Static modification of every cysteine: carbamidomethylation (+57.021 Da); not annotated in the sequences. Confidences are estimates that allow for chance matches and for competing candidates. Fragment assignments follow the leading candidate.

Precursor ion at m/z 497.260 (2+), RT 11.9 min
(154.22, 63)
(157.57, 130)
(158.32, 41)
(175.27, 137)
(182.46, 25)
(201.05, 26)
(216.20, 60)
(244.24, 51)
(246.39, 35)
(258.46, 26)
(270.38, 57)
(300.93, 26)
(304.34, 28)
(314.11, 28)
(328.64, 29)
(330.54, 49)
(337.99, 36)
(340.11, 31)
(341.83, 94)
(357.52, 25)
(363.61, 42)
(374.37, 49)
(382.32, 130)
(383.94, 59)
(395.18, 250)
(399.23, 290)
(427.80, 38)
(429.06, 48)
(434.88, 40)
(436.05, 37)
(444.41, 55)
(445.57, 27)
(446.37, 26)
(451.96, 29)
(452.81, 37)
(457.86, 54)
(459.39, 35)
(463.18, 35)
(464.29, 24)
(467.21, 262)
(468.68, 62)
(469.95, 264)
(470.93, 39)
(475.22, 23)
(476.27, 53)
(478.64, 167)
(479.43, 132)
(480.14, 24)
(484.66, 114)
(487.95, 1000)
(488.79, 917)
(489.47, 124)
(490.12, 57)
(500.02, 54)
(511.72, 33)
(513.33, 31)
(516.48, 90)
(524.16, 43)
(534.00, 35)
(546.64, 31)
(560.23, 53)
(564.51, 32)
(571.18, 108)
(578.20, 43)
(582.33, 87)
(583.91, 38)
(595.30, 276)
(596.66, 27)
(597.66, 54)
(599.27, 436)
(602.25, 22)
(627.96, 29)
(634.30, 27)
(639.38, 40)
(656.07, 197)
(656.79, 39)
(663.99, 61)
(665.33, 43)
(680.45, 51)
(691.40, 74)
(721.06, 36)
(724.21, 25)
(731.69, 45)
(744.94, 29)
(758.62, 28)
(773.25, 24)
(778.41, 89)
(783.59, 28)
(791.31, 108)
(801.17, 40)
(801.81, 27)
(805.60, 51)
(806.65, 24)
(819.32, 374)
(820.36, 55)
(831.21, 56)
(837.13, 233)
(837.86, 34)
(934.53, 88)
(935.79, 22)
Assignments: y(1) +R at 175.27, y(2) +Y at 337.99, y(3) +G at 395.18, y(4) +E at 524.16, y(5) +A at 595.30, y(6) +E at 724.21, y(7) +L at 837.13, b(3) +RLE at 399.23, b(5) +AE at 599.27, b(6) +G at 656.07, b(7) +Y at 819.32, b(3)-NH3 at 382.32, b(5)-NH3 at 582.33, parent-H2O++ at 487.95
Call: RLEAEGYR (confidence 99%)
PTMs: none | Calculated mass: 992.5039 Da | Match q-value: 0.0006 | Source protein: Iron-regulated ABC transporter ATPase subunit SufC (C8U37_1126, A0A2T5IIU6) | Location: 235-242 | Observed mass: 992.505 Da | Order not shown by the fragments: none

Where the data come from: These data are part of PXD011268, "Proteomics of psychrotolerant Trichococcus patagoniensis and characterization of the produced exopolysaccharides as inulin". The sample was prepared from Trichococcus patagoniensis. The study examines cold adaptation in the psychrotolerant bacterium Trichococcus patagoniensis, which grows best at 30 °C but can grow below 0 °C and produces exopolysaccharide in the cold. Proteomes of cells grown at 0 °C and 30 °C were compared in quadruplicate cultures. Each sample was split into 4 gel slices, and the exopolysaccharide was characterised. Conditions of this sample: strain: DSM 18806T; material: cells; treatment: growth at 0 °C; extract: French press lysate, in-gel tryptic digest; fraction: gel slice c. Peptides were produced with trypsin as the protease. Fragmentation was carried out by CID, with LTQ Orbitrap as the instrument. Fragments were measured at unit resolution, so match them within 0.5 m/z.